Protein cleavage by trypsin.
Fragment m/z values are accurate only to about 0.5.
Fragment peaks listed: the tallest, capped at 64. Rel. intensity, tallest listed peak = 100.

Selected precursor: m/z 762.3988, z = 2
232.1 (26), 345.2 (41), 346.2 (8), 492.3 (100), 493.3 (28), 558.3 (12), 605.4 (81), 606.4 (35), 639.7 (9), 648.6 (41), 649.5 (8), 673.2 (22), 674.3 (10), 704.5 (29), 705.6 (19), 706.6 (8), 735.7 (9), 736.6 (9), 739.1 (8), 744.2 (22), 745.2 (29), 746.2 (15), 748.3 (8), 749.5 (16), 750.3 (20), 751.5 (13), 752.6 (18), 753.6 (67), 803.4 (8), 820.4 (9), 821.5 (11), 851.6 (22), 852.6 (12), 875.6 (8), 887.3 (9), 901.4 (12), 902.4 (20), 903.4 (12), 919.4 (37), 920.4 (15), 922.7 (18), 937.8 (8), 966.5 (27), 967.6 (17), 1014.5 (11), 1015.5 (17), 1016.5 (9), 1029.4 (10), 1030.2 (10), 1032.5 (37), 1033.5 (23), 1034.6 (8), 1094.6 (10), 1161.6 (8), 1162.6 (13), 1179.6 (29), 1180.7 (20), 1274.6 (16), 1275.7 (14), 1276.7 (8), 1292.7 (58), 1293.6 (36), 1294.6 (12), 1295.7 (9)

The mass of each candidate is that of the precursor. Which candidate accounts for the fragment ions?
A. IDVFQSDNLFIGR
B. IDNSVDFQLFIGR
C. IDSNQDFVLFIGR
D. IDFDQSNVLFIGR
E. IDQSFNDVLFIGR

C fits best. Matched b and y ion counts: 11 for A, 12 for B, 18 for C, 15 for D and 13 for E.

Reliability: secure
Ion assignments:
y2 +GR	232.1
y3 +I	345.2
y4 +F	492.3
y5 +L	605.4
y6 +V	704.5
y7 +F	851.6
y8 +D	966.5
y9 +Q	1094.6
y11²⁺ +SN	648.6
b5	558.3
b6 +D	673.2
b7 +F	820.4
b8 +V	919.4
b9 +L	1032.5
b10 +F	1179.6
b11 +I	1292.7
b8-H2O	901.4
b8-NH3	902.4
b9-H2O	1014.5
b9-NH3	1015.5
b10-H2O	1161.6
b10-NH3	1162.6
b11-H2O	1274.6
precursor-H2O²⁺	753.6
y4+i	493.3
y5+i	606.4
b6+i	674.3
y7+i	852.6
b8-NH3+i	903.4
b8+i	920.4
y8+i	967.6
b9-NH3+i	1016.5
b9+i	1033.5
b10+i	1180.7
b11-H2O+i	1275.7
b11+i	1293.6